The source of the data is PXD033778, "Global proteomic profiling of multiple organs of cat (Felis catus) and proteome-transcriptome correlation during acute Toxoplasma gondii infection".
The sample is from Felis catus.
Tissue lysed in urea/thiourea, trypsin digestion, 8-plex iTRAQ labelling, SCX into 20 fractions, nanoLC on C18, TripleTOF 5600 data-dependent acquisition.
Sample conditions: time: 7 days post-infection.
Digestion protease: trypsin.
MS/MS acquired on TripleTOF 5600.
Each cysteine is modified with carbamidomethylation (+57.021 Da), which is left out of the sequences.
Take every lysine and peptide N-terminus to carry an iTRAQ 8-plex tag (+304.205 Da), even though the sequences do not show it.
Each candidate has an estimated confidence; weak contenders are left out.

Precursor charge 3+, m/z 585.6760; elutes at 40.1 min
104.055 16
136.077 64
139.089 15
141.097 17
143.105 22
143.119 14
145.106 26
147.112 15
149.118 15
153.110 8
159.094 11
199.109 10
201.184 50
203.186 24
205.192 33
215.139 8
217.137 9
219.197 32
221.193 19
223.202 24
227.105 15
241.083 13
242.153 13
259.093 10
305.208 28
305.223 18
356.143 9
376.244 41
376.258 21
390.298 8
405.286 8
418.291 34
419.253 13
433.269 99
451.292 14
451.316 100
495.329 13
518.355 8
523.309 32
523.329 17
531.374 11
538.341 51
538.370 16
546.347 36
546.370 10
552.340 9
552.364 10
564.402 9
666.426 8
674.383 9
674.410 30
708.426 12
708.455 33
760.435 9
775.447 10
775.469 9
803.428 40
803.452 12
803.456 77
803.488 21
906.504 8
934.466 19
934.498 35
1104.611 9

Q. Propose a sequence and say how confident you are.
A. QLQEMLGLSK
Posterior probability: 99%

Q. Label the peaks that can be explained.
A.
451.316 → y1+
538.341 → y2+
708.455 → y4+
433.269 → b1+
546.347 → b2+
674.410 → b3+
803.456 → b4+
934.498 → b5+
1104.611 → b7+
518.355 → a2+
906.504 → a5+
104.055 → M immonium